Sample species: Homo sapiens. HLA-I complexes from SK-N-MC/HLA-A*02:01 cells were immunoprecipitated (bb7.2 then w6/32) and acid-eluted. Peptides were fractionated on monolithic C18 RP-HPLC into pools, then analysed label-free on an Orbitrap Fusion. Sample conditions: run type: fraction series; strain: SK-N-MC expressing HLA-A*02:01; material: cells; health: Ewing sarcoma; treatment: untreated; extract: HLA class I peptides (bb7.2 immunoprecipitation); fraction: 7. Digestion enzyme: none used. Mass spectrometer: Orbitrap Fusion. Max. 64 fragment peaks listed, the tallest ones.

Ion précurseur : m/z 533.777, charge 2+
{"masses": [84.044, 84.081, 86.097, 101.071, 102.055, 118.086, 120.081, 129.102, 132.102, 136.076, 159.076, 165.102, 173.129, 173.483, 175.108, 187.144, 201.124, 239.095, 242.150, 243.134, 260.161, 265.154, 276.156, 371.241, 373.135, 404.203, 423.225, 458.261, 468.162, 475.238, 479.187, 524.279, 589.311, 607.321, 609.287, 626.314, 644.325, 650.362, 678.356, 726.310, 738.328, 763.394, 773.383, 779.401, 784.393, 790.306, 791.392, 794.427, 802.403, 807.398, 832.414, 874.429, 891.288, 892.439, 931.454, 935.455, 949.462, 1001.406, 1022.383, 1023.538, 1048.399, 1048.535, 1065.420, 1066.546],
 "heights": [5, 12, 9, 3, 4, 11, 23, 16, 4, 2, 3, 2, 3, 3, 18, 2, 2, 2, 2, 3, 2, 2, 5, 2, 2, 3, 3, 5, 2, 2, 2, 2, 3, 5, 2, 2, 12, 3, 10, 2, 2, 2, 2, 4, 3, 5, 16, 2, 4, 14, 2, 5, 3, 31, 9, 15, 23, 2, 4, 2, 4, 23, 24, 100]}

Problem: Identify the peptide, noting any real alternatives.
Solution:
1) KTVEGEFTGV (very high, 99%)

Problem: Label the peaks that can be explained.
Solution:
mz,ion
84.044,E-H2O immonium
84.081,K-NH3 immonium
102.055,E immonium
118.086,y1
120.081,F immonium
175.108,y2
276.156,y3
423.225,y4
458.261,b4
475.238,b9++
609.287,y6
626.314,b6-H2O
644.325,b6
738.328,y7
763.394,a7
773.383,b7-H2O
791.392,b7
874.429,b8-H2O
892.439,b8
931.454,b9-H2O
949.462,b9
1066.546,p

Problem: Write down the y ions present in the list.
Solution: y1, y2, y3, y4, y6 and y7.

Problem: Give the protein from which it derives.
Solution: 28S rRNA (uridine-N(3))-methyltransferase (SPOUT1, Q5T280), residues 123 to 132.

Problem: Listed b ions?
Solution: b4, b6, b7, b8 and b9.

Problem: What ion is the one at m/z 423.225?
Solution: m/z 423.225 is y4: the last 4 residues (FTGV), charge 1+.